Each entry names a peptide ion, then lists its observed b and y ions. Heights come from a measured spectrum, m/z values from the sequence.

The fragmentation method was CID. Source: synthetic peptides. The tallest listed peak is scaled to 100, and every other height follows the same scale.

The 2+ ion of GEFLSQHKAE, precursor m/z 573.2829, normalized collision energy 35
187.07 → 7 [b(2)]
219.10 → 8 [y(2)]
334.14 → 42 [b(3)]
347.19 → 20 [y(3)]
350.17 → 3 [y(6)^2]
406.72 → 19 [y(7)^2]
447.22 → 10 [b(4)]
464.24 → 8 [b(8)^2]
480.25 → 100 [y(8)^2]
484.25 → 25 [y(4)]
499.76 → 74 [b(9)^2]
534.26 → 18 [b(5)]
544.77 → 7 [y(9)^2]
612.31 → 8 [y(5)]
662.31 → 2 [b(6)]
699.34 → 59 [y(6)]
799.37 → 17 [b(7)]
812.43 → 25 [y(7)]
927.47 → 20 [b(8)]
959.49 → 10 [y(8)]

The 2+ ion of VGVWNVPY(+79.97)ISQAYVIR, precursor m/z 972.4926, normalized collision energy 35
387.27 → 1 [y(3)]
442.24 → 2 [b(4)]
550.33 → 2 [y(4)]
556.29 → 5 [b(5)]
621.37 → 2 [y(5)]
645.32 → 4 [y(10)^2]
655.36 → 14 [b(6)]
694.85 → 1 [y(11)^2]
749.43 → 1 [y(6)]
836.46 → 7 [y(7)]
844.91 → 7 [y(13)^2]
949.55 → 2 [y(8)]
1108.52 → 2 [b(9)]
1192.58 → 2 [y(9)]
1289.63 → 100 [y(10)]
1388.70 → 12 [y(11)]
1502.74 → 4 [y(12)]

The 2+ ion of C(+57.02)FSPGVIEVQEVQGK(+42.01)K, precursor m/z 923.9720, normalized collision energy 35
308.11 → 7 [b(2)]
317.22 → 3 [y(2)]
374.24 → 12 [y(3)]
395.14 → 18 [b(3)]
479.27 → 1 [y(8)^2]
492.19 → 2 [b(4)]
502.30 → 8 [y(4)]
543.79 → 2 [y(9)^2]
601.37 → 9 [y(5)]
648.28 → 18 [b(6)]
649.87 → 1 [y(11)^2]
678.38 → 1 [y(12)^2]
726.91 → 100 [y(13)^2]
730.41 → 19 [y(6)]
761.37 → 33 [b(7)]
770.42 → 42 [y(14)^2]
843.96 → 2 [y(15)^2]
850.92 → 3 [b(15)^2]
858.47 → 30 [y(7)]
890.41 → 8 [b(8)]
957.54 → 27 [y(8)]
989.48 → 11 [b(9)]
1086.58 → 56 [y(9)]
1117.53 → 11 [b(10)]
1199.66 → 75 [y(10)]
1246.58 → 11 [b(11)]
1298.73 → 7 [y(11)]
1345.65 → 10 [b(12)]
1355.75 → 5 [y(12)]
1452.81 → 60 [y(13)]
1473.70 → 8 [b(13)]
1530.73 → 1 [b(14)]
1539.84 → 11 [y(14)]
1700.83 → 10 [b(15)]

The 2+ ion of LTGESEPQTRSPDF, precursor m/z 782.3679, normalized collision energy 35
378.17 → 14 [y(3)]
401.20 → 4 [b(4)]
465.20 → 12 [y(4)]
474.23 → 4 [y(8)^2]
488.24 → 2 [b(5)]
550.27 → 2 [b(10)^2]
582.27 → 3 [y(10)^2]
593.79 → 6 [b(11)^2]
617.28 → 25 [b(6)]
621.30 → 20 [y(5)]
642.31 → 11 [b(12)^2]
646.79 → 2 [y(11)^2]
675.30 → 31 [y(12)^2]
699.83 → 90 [b(13)^2]
714.33 → 2 [b(7)]
722.35 → 13 [y(6)]
725.83 → 7 [y(13)^2]
842.39 → 5 [b(8)]
850.41 → 3 [y(7)]
943.44 → 7 [b(9)]
947.46 → 100 [y(8)]
1076.50 → 10 [y(9)]
1099.54 → 21 [b(10)]
1163.53 → 13 [y(10)]
1186.57 → 36 [b(11)]
1292.58 → 2 [y(11)]
1349.60 → 4 [y(12)]

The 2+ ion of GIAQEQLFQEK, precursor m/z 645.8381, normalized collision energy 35
242.15 → 5 [b(3)]
276.16 → 12 [y(2)]
370.21 → 5 [b(4)]
404.21 → 31 [y(3)]
499.25 → 10 [b(5)]
525.27 → 19 [y(8)^2]
551.28 → 74 [y(4)]
560.79 → 100 [y(9)^2]
617.33 → 2 [y(10)^2]
627.31 → 15 [b(6)]
664.37 → 31 [y(5)]
740.39 → 36 [b(7)]
792.43 → 36 [y(6)]
887.46 → 35 [b(8)]
921.47 → 48 [y(7)]
1015.52 → 20 [b(9)]
1049.53 → 15 [y(8)]
1120.56 → 17 [y(9)]
1144.56 → 14 [b(10)]

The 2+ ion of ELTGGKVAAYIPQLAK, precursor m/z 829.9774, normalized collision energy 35
331.23 → 6 [y(3)]
344.18 → 4 [b(3)]
401.20 → 1 [b(4)]
452.27 → 1 [y(8)^2]
458.22 → 3 [b(5)]
459.29 → 2 [y(4)]
487.79 → 1 [y(9)^2]
495.77 → 2 [b(10)^2]
537.32 → 1 [y(10)^2]
552.31 → 2 [b(11)^2]
556.35 → 100 [y(5)]
586.32 → 9 [b(6)]
601.37 → 5 [y(11)^2]
629.88 → 2 [y(12)^2]
658.39 → 7 [y(13)^2]
664.86 → 3 [b(13)^2]
669.43 → 24 [y(6)]
685.39 → 29 [b(7)]
708.91 → 25 [y(14)^2]
721.41 → 14 [b(14)^2]
756.43 → 21 [b(8)]
756.92 → 10 [b(15)^2]
765.46 → 39 [y(15)^2]
832.49 → 2 [y(7)]
903.53 → 35 [y(8)]
974.57 → 69 [y(9)]
990.53 → 14 [b(10)]
1073.64 → 46 [y(10)]
1103.61 → 60 [b(11)]
1200.66 → 1 [b(12)]
1201.73 → 4 [y(11)]
1258.75 → 4 [y(12)]
1315.77 → 5 [y(13)]
1328.72 → 4 [b(13)]
1441.80 → 7 [b(14)]
1512.84 → 5 [b(15)]

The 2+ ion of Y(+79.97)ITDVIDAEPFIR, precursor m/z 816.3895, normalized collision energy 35
288.20 → 1 [y(2)]
357.12 → 7 [b(2)]
435.27 → 1 [y(3)]
458.17 → 6 [b(3)]
532.32 → 100 [y(4)]
573.20 → 9 [b(4)]
638.33 → 6 [y(11)^2]
661.37 → 43 [y(5)]
672.26 → 52 [b(5)]
732.40 → 19 [y(6)]
785.35 → 51 [b(6)]
847.43 → 80 [y(7)]
900.38 → 12 [b(7)]
960.51 → 77 [y(8)]
971.41 → 32 [b(8)]
1059.58 → 12 [y(9)]
1100.45 → 61 [b(9)]
1174.61 → 11 [y(10)]
1275.66 → 16 [y(11)]
1344.58 → 2 [b(11)]
1457.66 → 9 [b(12)]

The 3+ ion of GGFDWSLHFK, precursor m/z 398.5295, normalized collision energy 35
115.05 → 1 [b(2)]
262.12 → 3 [b(3)]
316.18 → 4 [y(5)^2]
377.15 → 4 [b(4)]
409.22 → 12 [y(6)^2]
466.73 → 24 [y(7)^2]
540.27 → 100 [y(8)^2]
544.32 → 1 [y(4)]
568.78 → 4 [y(9)^2]
631.36 → 2 [y(5)]

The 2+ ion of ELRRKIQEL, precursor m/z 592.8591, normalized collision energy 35
243.13 → 3 [b(2)]
389.20 → 2 [y(3)]
399.24 → 2 [b(3)]
462.79 → 13 [b(7)^2]
471.80 → 15 [y(7)^2]
502.29 → 2 [y(4)]
527.31 → 58 [b(8)^2]
528.34 → 100 [y(8)^2]
555.34 → 4 [b(4)]
630.38 → 5 [y(5)]
683.43 → 1 [b(5)]
786.48 → 3 [y(6)]

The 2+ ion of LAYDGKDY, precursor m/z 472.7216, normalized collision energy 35
182.08 → 2 [y(1)]
185.13 → 29 [b(2)]
297.11 → 2 [y(2)]
348.19 → 6 [b(3)]
380.66 → 18 [y(6)^2]
382.18 → 2 [b(7)^2]
416.18 → 2 [y(7)^2]
425.20 → 1 [y(3)]
463.22 → 36 [b(4)]
482.22 → 11 [y(4)]
597.25 → 19 [y(5)]
648.34 → 1 [b(6)]
760.31 → 100 [y(6)]
763.36 → 6 [b(7)]
831.35 → 9 [y(7)]

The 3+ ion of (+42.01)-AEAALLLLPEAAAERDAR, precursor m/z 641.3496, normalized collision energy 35
243.10 → 5 [b(2)]
246.16 → 5 [y(2)]
259.15 → 1 [y(4)^2]
314.13 → 11 [b(3)]
385.17 → 21 [b(4)]
430.22 → 1 [y(8)^2]
494.74 → 3 [y(9)^2]
498.26 → 26 [b(5)]
543.27 → 53 [y(10)^2]
599.81 → 99 [y(11)^2]
611.34 → 39 [b(6)]
656.35 → 100 [y(12)^2]
712.90 → 65 [y(13)^2]
717.36 → 1 [y(6)]
724.42 → 27 [b(7)]
769.44 → 45 [y(14)^2]
781.43 → 1 [b(15)^2]
788.40 → 3 [y(7)]
804.96 → 22 [y(15)^2]
837.51 → 13 [b(8)]
838.95 → 7 [b(16)^2]
840.48 → 13 [y(16)^2]
874.46 → 1 [b(17)^2]
905.00 → 1 [y(17)^2]
934.56 → 3 [b(9)]

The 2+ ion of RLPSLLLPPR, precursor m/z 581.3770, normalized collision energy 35
175.12 → 7 [y(1)]
270.19 → 8 [b(2)]
272.17 → 6 [y(2)]
284.18 → 2 [b(5)^2]
298.20 → 4 [y(5)^2]
340.73 → 3 [b(6)^2]
369.22 → 41 [y(3)]
397.27 → 3 [b(7)^2]
445.79 → 1 [b(8)^2]
446.78 → 4 [y(8)^2]
454.28 → 6 [b(4)]
482.31 → 63 [y(4)]
503.33 → 2 [y(9)^2]
567.36 → 11 [b(5)]
595.39 → 10 [y(5)]
680.45 → 27 [b(6)]
708.48 → 7 [y(6)]
793.53 → 100 [b(7)]
795.51 → 6 [y(7)]
890.58 → 3 [b(8)]
892.56 → 82 [y(8)]
987.63 → 10 [b(9)]
1005.65 → 42 [y(9)]